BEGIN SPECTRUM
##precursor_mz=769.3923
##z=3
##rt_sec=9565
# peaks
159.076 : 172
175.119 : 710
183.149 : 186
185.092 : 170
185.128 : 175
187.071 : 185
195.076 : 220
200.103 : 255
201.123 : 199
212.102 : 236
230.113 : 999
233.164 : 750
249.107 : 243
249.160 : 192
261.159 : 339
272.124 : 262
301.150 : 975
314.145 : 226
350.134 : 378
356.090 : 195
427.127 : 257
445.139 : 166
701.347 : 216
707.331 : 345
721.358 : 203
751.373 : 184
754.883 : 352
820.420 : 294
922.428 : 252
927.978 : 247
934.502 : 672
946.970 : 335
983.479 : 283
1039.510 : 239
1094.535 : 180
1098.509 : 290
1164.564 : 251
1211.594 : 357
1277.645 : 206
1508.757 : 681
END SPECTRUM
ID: TQAIAQNAPSILDYLSDDSKR
How sure: 0.99
Chemical formula: C98H160N28O36
Theoretical neutral mass: 2305.1550 Da
Mass error: +0.0 ppm
Explained intensity: 53%
Cleavages seen: 10 of 20
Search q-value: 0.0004
Stretches of unproven order: T1-Q2, A5-A8, P9-I11, S16-K20
Peak annotations: y1 = 175.119, int(PS) = 185.092, int(AI) = 185.128, int(QA) = 200.103, int(SI) = 201.123, b2-18 = 212.102, b2 = 230.113, b3 = 301.150, int(AQN) = 314.145, y6 = 707.331, y13(2+) = 754.883, y7 = 820.420, y17(2+) = 946.970, y8 = 983.479, y9 = 1098.509, y10 = 1211.594, y13 = 1508.757

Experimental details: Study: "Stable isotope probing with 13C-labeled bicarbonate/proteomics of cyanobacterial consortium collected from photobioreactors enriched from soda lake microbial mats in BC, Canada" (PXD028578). Origin (species): Phormidium sp. OSCR. Sample details: material: cell pellet; treatment: 13C-bicarbonate (2% 13C); setting: stirred photobioreactor, 16:8 h light:dark. The proteins had been digested by trypsin. Instrument: Q Exactive; fragmentation: HCD.